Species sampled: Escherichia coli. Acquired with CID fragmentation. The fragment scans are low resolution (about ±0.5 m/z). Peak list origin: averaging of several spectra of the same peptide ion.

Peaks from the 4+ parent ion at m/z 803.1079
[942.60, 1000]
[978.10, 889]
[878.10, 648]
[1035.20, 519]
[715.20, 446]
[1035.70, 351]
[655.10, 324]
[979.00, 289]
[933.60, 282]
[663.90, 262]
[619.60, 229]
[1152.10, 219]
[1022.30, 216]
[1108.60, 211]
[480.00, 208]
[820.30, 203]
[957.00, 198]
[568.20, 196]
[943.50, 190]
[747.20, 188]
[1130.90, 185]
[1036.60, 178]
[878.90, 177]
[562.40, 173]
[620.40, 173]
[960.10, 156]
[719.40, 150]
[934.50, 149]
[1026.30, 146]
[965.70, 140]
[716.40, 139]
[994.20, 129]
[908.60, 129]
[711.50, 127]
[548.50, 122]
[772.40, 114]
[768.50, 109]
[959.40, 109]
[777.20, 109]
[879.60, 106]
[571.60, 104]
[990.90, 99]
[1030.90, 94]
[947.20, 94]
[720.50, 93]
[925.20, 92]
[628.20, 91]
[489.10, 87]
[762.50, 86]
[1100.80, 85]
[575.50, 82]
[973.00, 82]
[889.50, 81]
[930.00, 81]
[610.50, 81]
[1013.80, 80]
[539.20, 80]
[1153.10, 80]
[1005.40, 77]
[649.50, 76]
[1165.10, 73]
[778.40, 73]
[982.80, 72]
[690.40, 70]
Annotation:
568.20: y5
715.20: y6
820.30: y14 2+
878.10: y15 2+
942.60: y16 2+
978.10: y17 2+
1035.20: y18 2+
690.40: y18 3+
1108.60: y19 2+
1152.10: y20 2+
663.90: b12 2+
1030.90: b18 2+
Ranked matches: {"QFHHGDGQSFNAEDFDDIFSSIFGQHAR": "99%"}
Cleavages seen: 10 of 27
Protein: Curved DNA-binding protein (cbpA, P36659)
Protein's organism: Escherichia coli
Order taken from the database: Q1-Q8, F15-I18, F19-I22, G24-R28